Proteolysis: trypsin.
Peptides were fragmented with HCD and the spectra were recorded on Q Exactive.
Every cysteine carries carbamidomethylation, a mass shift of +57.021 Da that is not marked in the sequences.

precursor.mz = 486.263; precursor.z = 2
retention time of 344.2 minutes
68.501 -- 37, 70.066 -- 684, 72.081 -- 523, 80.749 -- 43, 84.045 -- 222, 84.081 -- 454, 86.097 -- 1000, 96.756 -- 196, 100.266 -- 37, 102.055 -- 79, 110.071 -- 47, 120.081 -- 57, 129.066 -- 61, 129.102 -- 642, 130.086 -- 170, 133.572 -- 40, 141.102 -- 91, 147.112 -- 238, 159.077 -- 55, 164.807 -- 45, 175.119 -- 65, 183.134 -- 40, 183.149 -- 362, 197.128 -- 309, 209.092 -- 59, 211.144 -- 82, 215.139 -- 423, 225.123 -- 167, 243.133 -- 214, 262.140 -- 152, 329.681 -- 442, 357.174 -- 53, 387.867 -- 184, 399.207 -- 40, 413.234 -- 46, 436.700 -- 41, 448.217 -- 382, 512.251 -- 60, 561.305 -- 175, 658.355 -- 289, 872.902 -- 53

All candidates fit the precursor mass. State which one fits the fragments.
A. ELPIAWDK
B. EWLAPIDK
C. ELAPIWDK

C (ELAPIWDK). Matched b and y ions per candidate: 4 for A, 2 for B and 7 for C.

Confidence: secure
Matched peaks: 147.11 is y1+ | 262.14 is y2+ | 448.22 is y3+ | 561.31 is y4+ | 658.36 is y5+ | 329.68 is y5++ | 243.13 is b2+ | 129.10 is y1-H2O+ | 130.09 is y1-NH3+ | 225.12 is b2-H2O+ | 102.06 is a1+ | 215.14 is a2+ | 183.15 is PI-CO internal | 211.14 is PI internal | 512.25 is PIWD internal | 70.07 is imm. P | 84.05 is imm. E-H2O | 84.08 is imm. K-NH3 | 86.10 is imm. L/I